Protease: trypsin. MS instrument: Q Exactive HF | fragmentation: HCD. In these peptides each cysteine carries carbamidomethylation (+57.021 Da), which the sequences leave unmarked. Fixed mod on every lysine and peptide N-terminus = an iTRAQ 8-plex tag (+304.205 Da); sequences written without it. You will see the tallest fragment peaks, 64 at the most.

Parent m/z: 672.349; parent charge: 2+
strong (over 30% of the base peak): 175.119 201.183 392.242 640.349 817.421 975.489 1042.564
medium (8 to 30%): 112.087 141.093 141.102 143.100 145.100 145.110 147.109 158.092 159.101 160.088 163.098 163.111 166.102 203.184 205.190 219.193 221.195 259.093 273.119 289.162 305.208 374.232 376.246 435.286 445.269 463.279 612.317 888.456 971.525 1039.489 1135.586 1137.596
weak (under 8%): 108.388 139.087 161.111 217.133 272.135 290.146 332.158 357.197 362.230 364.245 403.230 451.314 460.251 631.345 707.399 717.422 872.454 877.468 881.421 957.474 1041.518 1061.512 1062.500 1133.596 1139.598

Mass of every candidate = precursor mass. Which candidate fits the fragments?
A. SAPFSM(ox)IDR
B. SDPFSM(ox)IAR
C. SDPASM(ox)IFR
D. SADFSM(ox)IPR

Pick A, SAPFSM(ox)IDR. b and y ions that find a matching peak: 7 for A, 2 for B, 2 for C and 4 for D.

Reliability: 99%
Peaks accounted for: 112.087 = imm R-NH3; 158.092 = y1-NH3; 175.119 = y1; 272.135 = y2-H2O; 273.119 = y2-NH3; 290.146 = y2; 332.158 = int. PFS; 364.245 = a1; 392.242 = b1; 403.230 = y3; 435.286 = a2; 445.269 = b2-H2O; 463.279 = b2; 640.349 = p-CH4SO(2+); 707.399 = b4; 817.421 = y7-CH4SO; 877.468 = b6-CH4SO; 881.421 = y7; 888.456 = y8-CH4SO